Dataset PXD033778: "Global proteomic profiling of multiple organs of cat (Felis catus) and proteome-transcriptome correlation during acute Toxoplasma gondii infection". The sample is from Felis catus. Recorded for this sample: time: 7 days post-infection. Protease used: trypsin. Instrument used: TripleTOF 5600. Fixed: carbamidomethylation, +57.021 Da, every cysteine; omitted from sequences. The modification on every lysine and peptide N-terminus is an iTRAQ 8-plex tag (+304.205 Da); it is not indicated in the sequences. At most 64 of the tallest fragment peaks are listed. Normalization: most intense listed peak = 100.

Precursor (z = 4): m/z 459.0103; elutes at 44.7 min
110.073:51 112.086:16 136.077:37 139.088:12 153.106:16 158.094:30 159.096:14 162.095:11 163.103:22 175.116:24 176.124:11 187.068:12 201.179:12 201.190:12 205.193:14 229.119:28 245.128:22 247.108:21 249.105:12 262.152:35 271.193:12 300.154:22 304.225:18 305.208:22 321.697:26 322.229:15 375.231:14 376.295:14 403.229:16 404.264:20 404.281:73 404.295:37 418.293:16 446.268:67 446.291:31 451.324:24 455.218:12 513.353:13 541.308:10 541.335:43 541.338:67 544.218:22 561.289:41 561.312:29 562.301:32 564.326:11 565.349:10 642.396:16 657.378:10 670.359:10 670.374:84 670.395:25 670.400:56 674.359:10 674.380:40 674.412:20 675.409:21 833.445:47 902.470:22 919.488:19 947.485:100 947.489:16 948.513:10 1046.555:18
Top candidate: VHEYNVLLDALSR
Estimated probability: 99%
Mods: only the fixed ones; Formula: C75[13C]7H133N22[15N]O24; Monoisotopic mass: 1832.0099 Da; Error: +1.2 ppm; Matched intensity: 47%; Bonds covered: 12 of 12; From protein: LDL receptor related protein associated protein 1 (LRPAP1, A0ABI7ZB08); Location: 338-350; Residues whose order the peaks leave open: none
Fragment assignments: 175.116: y1, 262.152: y2, 375.231: y3, 446.268: y4, 561.289: y5, 674.380: y6, 404.281: b1, 541.338: b2, 670.374: b3, 833.445: b4, 947.489: b5, 1046.555: b6, 158.094: y1-NH3, 245.128: y2-NH3, 513.353: a2, 642.396: a3, 919.488: a5, 229.119: internal LD, 300.154: internal LDA, 110.073: immonium H, 112.086: immonium R-NH3, 136.077: immonium Y